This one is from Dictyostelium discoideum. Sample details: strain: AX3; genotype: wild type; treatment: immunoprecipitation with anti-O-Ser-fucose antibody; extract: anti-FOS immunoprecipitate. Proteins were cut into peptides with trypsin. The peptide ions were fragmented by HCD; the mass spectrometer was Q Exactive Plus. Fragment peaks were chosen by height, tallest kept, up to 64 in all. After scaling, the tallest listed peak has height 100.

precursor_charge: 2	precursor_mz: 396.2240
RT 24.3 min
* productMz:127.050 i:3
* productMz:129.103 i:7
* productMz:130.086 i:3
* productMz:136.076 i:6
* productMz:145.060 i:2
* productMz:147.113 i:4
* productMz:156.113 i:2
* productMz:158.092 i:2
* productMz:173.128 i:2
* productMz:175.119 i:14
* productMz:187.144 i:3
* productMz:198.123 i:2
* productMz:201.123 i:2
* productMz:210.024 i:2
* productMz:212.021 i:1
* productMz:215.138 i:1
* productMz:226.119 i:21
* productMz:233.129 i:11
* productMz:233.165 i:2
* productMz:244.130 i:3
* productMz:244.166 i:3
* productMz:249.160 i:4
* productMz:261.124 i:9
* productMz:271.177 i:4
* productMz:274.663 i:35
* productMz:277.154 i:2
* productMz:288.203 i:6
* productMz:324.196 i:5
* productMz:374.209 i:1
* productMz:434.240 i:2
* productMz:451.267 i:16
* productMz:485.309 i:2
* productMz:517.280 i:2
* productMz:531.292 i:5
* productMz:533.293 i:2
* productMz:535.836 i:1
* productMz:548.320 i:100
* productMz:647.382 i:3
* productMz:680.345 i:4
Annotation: {"175.12": "y1", "288.20": "y2", "451.27": "y3", "548.32": "y4", "274.66": "y4++", "647.38": "y5", "324.20": "y5++", "145.06": "b2", "244.13": "b3", "158.09": "y1-NH3", "271.18": "y2-NH3", "434.24": "y3-NH3", "531.29": "y4-NH3", "127.05": "b2-H2O", "226.12": "b3-H2O", "233.13": "int PY-CO", "249.16": "int YI-CO", "261.12": "int PY", "277.15": "int YI", "374.21": "int PYI", "136.08": "imm(Y)"}
Ranking:
1. GSVPYIR, 99%
Explained intensity: 85% | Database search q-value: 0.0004 | Organism: Dictyostelium discoideum | Measured neutral mass: 790.433 Da | Order taken from the database: G1-S2